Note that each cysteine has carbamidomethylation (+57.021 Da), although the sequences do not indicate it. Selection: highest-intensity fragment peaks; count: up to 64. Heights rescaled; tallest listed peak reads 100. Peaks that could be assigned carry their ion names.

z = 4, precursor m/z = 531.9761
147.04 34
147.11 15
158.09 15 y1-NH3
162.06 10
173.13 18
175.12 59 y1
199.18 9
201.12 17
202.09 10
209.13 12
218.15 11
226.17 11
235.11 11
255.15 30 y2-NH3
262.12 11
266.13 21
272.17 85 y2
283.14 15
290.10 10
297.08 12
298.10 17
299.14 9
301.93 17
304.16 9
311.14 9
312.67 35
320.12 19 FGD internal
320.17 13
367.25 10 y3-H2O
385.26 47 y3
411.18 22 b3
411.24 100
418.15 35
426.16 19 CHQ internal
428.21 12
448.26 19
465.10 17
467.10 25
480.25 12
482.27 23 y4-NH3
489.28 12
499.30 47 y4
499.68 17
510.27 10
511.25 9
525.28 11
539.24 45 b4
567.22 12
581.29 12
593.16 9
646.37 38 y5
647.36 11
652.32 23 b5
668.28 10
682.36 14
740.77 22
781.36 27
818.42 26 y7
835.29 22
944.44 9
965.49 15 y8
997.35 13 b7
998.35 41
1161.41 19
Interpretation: ICHQIEYYFGDFNLPR, carrying an iron(III) ion in place of three protons (+52.911 Da) at an undetermined site
P(correct): 90%
Close rivals: n/a
Organism: Homo sapiens
Neutral mass: 2123.875 Da

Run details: The specimen is from Homo sapiens. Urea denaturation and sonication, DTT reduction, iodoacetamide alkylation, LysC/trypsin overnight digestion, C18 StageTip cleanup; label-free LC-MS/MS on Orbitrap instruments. Sample conditions: time: 7 h; method: label-free. Proteolytic enzyme: trypsin. Fragmentation by HCD.